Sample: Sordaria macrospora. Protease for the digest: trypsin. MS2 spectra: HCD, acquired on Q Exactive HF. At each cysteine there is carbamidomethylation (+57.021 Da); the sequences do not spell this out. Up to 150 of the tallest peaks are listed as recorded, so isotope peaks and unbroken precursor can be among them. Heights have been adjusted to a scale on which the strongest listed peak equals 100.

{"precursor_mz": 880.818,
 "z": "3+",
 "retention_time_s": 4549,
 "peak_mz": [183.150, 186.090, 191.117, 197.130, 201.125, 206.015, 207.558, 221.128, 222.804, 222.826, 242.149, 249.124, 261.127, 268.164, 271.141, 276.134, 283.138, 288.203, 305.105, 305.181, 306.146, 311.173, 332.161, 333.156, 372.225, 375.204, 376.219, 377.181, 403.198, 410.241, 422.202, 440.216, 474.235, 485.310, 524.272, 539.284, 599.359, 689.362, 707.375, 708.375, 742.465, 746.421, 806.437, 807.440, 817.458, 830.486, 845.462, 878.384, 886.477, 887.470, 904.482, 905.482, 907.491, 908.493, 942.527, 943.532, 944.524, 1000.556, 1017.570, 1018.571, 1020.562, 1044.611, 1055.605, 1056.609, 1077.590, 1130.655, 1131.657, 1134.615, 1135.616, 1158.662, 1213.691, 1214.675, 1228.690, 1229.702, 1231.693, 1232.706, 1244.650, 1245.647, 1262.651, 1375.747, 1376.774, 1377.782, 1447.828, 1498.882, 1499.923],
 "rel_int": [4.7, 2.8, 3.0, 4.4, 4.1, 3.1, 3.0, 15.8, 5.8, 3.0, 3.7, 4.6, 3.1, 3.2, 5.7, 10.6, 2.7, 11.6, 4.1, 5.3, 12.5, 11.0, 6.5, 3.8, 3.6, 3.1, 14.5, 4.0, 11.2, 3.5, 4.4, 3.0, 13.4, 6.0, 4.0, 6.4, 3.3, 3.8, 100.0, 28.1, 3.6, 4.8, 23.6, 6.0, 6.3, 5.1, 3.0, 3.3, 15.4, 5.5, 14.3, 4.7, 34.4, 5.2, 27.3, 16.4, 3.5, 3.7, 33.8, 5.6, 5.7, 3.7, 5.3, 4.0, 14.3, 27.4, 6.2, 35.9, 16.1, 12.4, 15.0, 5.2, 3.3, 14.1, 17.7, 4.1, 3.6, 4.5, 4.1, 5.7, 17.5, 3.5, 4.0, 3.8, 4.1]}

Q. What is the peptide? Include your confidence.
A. KGSVINFASLLTFQGGLTVPAYAASK (0.99)

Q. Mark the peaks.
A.
ion	m/z
internal VP	197.130
internal SL	201.125
internal TF-CO	221.128
internal TF	249.124
internal VPA	268.164
internal FQ	276.134
y3	305.181
internal FAS	306.146
internal PAY	332.161
internal NFA	333.156
b4	372.225
internal INF	375.204
y4	376.219
internal TFQ	377.181
internal PAYA	403.198
internal PAYAA	474.235
b5	485.310
y5	539.284
b6	599.359
y7-H2O	689.362
y7	707.375
y7 M+1	708.375
b7	746.421
y8	806.437
y8 M+1	807.440
b8	817.458
b9-H2O	886.477
b9	904.482
b9 M+1	905.482
y9	907.491
y9 M+1	908.493
b10-NH3	1000.556
b10	1017.570
b10 M+1	1018.571
y10	1020.562
y11	1077.590
b11	1130.655
b11 M+1	1131.657
y12	1134.615
y12 M+1	1135.616
b12-H2O	1213.691
b12-NH3	1214.675
b12	1231.693
b12 M+1	1232.706
y13-H2O	1244.650
y13-NH3	1245.647
y13	1262.651

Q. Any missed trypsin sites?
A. Yes, 1: after K1.